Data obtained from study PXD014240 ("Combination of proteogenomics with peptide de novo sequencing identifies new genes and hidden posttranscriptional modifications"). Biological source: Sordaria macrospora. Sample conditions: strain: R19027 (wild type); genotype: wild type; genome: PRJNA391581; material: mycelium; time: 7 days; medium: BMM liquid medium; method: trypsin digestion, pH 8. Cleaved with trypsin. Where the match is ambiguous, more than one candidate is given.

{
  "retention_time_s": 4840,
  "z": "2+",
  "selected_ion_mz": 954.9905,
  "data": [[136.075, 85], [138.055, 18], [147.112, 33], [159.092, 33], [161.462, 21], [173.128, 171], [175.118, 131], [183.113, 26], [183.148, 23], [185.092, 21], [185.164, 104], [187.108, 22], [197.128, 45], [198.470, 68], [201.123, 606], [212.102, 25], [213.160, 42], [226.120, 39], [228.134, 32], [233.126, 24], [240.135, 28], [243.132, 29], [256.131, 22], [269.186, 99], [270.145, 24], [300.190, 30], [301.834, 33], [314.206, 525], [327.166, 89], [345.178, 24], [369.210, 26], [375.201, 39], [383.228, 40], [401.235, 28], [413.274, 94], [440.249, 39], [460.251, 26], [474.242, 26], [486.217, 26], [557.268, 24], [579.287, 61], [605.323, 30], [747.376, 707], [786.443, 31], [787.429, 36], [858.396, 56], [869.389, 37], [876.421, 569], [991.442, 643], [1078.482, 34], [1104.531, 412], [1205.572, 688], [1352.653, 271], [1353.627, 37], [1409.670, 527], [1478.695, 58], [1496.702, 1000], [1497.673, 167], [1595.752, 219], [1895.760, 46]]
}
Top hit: SLLVSGFTIDEPAGFAER, probability 99%
Modified residues: none
Elemental formula: C86H133N21O28
Calculated mass: 1907.9629 Da
Precursor mass error: +1.9 ppm
Matched intensity: 84%
Bond coverage: 13 of 17
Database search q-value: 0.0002
From protein: Histidine kinase/HSP90-like ATPase domain-containing protein (SMACR_04445, A0A8S8ZWW4)
Taxon: Sordaria macrospora
Annotated peaks: {"a2+": 173.128, "y1+": 175.118, "b2-H2O+": 183.113, "int(LV-CO)": 185.164, "int(VS)": 187.108, "b2+": 201.123, "int(LV)": 213.160, "int(PAG)": 226.120, "int(LVS)": 300.190, "b3+": 314.206, "y3+": 375.201, "b4+": 413.274, "y5+": 579.287, "y7+": 747.376, "b8-H2O+": 787.429, "y8-H2O+": 858.396, "y8+": 876.421, "y9+": 991.442, "y10+": 1104.531, "y11+": 1205.572, "y12+": 1352.653, "y13+": 1409.670, "y14-H2O+": 1478.695, "y14+": 1496.702, "y15+": 1595.752}